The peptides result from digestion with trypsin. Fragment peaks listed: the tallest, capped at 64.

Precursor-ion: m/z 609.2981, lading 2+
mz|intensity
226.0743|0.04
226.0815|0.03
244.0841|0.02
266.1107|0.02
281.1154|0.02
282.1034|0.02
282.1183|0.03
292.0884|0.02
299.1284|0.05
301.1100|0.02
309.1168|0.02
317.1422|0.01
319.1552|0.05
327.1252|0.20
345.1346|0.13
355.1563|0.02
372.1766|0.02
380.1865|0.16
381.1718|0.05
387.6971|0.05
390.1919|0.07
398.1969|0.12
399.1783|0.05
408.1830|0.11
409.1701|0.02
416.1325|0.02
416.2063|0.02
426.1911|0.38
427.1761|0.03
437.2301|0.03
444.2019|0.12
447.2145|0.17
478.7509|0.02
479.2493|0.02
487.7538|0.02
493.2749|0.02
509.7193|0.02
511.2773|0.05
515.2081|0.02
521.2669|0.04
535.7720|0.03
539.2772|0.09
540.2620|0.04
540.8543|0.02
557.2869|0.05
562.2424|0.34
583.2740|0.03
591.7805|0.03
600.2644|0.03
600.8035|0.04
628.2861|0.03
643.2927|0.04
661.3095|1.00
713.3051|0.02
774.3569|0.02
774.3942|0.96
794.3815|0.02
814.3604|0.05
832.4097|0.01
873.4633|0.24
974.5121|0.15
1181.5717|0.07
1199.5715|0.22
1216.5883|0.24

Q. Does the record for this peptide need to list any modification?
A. The answer is no.

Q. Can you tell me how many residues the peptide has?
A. The peptide has 12 residues.

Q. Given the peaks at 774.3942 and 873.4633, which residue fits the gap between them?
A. The spacing of 99.0691 matches valine (V), whose residue mass is 99.0684.

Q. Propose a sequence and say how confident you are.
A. ENTVIVDGAGDK
Reliability: 0.99

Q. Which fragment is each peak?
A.
| m/z | ion |
|---|---|
| 319.1552 | y3 |
| 390.1919 | y4 |
| 447.2145 | y5 |
| 562.2424 | y6 |
| 661.3095 | y7 |
| 774.3942 | y8 |
| 387.6971 | y8²⁺ |
| 873.4633 | y9 |
| 437.2301 | y9²⁺ |
| 974.5121 | y10 |
| 487.7538 | y10²⁺ |
| 345.1346 | b3 |
| 444.2019 | b4 |
| 557.2869 | b5 |
| 372.1766 | y4-H2O |
| 643.2927 | y7-H2O |
| 478.7509 | y10-H2O²⁺ |
| 479.2493 | y10-NH3²⁺ |
| 535.7720 | y11-H2O²⁺ |
| 226.0815 | b2-H2O |
| 327.1252 | b3-H2O |
| 426.1911 | b4-H2O |
| 427.1761 | b4-NH3 |
| 539.2772 | b5-H2O |
| 540.2620 | b5-NH3 |
| 317.1422 | a3 |
| 416.2063 | a4 |
| 301.1100 | int DGAG |

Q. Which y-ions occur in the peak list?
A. y3, y4, y5, y6, y7, y8, y9 and y10.

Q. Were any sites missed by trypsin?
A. No.

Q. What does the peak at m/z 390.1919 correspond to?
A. mz=390.1919; ion=y4; description=the last 4 residues (AGDK), charge 1+

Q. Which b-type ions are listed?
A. b3, b4 and b5.